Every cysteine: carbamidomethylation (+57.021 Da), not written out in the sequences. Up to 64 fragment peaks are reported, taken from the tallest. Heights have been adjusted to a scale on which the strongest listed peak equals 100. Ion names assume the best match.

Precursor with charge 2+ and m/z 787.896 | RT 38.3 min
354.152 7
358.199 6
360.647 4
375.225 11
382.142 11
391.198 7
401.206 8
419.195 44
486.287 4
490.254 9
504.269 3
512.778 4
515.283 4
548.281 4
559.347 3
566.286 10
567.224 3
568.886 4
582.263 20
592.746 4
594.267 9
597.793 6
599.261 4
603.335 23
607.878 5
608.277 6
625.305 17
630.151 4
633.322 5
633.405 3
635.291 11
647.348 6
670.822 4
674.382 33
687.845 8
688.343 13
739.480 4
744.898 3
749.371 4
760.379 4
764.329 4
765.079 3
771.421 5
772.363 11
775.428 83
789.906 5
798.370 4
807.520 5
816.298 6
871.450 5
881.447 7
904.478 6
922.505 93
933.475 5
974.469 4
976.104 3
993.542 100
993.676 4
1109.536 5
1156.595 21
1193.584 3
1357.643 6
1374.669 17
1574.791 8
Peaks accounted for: 375.225: y_3, 490.254: y_4, 603.335: y_5, 674.382: y_6, 775.428: y_7, 922.505: y_8, 993.542: y_9, 1156.595: y_10, 1374.669: y_11, 687.845: y_11^2+, 419.195: b_3, 582.263: b_4, 358.199: y_3-17, 904.478: y_8-18, 1357.643: y_11-17, 635.291: b_5-18, 391.198: a_3, 1574.791: prec, 382.142: int. W[+31.9898]Y, 401.206: int. TALD, 688.343: y_11^2+ isotope
Suggested sequence: SIW[+31.9898]YAFTALDVEK (fairly confident, 90%)
Modified residues: dioxidation on W3 | Elemental formula: C74H107N15O23 | Theoretical neutral mass: 1573.7664 Da | Intensity explained: 71% | Bonds covered: 9 of 12 | Protein: Differentially expressed in FDCP 6 (Def6, Q8C2K1) | Residues: 10-22 | Species: Mus musculus | Observed mass: 1573.777 Da | Residues the ladder does not order: S1-I2, V11-K13

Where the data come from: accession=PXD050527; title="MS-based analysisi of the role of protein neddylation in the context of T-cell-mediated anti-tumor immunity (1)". The analysed material came from Mus musculus. The sample: extract: SDS-PAGE lane, in-gel tryptic digest. The sample was digested using trypsin. The instrument was timsTOF Pro.